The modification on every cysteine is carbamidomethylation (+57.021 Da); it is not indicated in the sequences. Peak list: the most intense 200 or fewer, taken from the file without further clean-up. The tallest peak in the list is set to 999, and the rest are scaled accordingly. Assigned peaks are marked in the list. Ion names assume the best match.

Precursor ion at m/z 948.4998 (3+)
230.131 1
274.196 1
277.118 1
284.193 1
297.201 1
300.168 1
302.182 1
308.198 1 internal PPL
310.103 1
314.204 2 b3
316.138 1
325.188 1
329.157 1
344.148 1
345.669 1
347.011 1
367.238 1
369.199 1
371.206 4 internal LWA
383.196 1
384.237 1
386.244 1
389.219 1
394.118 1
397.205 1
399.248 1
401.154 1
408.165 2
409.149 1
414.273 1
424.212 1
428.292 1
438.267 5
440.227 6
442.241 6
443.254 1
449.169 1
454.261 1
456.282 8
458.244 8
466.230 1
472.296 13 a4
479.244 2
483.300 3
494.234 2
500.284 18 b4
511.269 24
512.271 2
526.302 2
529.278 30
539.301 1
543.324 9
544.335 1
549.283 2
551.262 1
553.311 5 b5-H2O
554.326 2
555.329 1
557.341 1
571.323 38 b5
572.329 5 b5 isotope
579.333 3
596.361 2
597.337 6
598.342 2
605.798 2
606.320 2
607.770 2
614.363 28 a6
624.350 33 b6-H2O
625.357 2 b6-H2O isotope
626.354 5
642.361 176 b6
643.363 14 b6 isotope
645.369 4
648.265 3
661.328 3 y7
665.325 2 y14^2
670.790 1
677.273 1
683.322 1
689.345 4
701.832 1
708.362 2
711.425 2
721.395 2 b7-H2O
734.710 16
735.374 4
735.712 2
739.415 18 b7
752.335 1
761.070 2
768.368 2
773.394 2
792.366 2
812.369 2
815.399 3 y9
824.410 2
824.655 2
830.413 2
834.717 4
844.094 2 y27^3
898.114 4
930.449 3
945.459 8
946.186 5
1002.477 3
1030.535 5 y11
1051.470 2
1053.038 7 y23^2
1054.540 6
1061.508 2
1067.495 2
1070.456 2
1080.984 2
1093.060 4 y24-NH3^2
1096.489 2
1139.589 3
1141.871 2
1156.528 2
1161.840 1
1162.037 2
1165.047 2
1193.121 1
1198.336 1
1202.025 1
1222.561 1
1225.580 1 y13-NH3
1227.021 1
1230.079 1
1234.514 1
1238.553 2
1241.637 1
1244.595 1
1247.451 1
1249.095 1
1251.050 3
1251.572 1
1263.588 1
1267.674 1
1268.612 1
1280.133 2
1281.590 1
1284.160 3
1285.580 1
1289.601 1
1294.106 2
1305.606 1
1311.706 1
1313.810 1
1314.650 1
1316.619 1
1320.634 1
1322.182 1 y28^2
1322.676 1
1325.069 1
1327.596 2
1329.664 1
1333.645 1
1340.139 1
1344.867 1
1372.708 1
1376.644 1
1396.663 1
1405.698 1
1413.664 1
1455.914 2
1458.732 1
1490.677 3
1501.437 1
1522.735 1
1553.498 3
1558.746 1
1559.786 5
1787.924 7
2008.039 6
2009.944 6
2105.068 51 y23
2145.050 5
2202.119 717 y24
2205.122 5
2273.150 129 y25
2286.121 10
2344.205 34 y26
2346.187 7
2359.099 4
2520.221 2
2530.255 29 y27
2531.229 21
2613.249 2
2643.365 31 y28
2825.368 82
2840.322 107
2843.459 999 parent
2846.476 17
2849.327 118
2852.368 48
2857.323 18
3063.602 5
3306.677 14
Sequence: LSLWAAPPGPPLSGGLSPDSKPGGAPSSSR
Estimated confidence: 0.60
Observed mass: 2842.478 Da

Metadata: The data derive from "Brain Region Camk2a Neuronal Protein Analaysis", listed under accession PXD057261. Origin (species): Mus musculus. The sample: extract: BONCAT-labelled protein enrichment (DBCO beads). Proteins were cut into peptides with trypsin. The experiment used timsTOF Pro as its mass spectrometer.